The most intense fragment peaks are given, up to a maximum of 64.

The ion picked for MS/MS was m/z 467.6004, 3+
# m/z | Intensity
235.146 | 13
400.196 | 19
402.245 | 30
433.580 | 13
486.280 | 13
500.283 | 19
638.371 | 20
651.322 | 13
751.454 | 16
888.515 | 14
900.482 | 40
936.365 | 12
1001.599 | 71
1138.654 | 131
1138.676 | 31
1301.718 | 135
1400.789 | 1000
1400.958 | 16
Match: VYHIHLHVLGGR [0.50] or VYHLHIHVLGGR [0.50]
I/L variants: identical fragment masses.
Interpreted peaks (first sequence): 235.146 = a(2), 400.196 = b(3), 402.245 = y(4), 500.283 = b(8)^2, 638.371 = y(6), 751.454 = y(7), 888.515 = y(8), 900.482 = b(7), 1001.599 = y(9), 1138.654 = y(10), 1301.718 = y(11), 1400.789 = p

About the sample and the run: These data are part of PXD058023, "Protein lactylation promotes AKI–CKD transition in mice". This sample is of Mus musculus origin. Sample details: material: kidney. Peptides were produced with trypsin as the protease. The mass spectrometer used for acquisition was timsTOF Pro. These are deconvoluted peaks, so an ion of higher charge, the precursor included, can appear at its 1+ m/z.